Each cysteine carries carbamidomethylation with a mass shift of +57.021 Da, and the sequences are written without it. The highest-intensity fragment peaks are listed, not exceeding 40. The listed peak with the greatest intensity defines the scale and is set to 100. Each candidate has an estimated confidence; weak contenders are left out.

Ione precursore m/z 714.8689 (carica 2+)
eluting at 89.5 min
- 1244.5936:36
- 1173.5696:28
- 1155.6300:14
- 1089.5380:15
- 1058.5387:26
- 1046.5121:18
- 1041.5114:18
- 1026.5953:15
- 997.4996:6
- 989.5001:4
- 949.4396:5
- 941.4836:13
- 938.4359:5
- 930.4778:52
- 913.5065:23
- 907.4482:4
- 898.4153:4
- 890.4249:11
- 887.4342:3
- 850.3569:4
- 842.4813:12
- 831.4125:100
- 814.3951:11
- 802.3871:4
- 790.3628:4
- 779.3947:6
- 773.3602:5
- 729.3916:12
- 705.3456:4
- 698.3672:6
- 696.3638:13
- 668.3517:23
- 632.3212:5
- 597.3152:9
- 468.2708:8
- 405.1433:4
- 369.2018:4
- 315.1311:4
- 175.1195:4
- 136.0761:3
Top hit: ALADQVYAEVHGR
Posterior probability: 99%
Calculated mass: 1427.7157 Da
Mass error: +5.3 ppm
Measured neutral mass: 1427.723 Da
Marked peaks: 175.1195 [y(1) +R], 369.2018 [y(3) +HG], 468.2708 [y(4) +V], 597.3152 [y(5) +E], 668.3517 [y(6) +A], 831.4125 [y(7) +Y], 930.4778 [y(8) +V], 1058.5387 [y(9) +Q], 1173.5696 [y(10) +D], 1244.5936 [y(11) +A], 1041.5114 [y(9)-NH3], 315.1311 [internal ADQ], 136.0761 [immonium Y]

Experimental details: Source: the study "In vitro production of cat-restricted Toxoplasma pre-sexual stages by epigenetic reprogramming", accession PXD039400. The study covers Homo sapiens and Toxoplasma gondii RH. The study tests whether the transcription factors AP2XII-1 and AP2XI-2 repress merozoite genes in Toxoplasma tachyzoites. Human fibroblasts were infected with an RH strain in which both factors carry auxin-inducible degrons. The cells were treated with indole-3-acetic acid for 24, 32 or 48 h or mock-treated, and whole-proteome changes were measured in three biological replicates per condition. Sample details: strain: RH AP2XII-1 mAID / AP2XI-2 mAID; material: infected human foreskin fibroblast cells; genotype: AP2XII-1 and AP2XI-2 conditional double knockdown (auxin-inducible degron); treatment: indole-3-acetic acid (AP2 depletion); time: 48 h; medium: DMEM with 10% fetal bovine serum. The proteins had been digested by trypsin. Spectra were acquired on Q Exactive HF.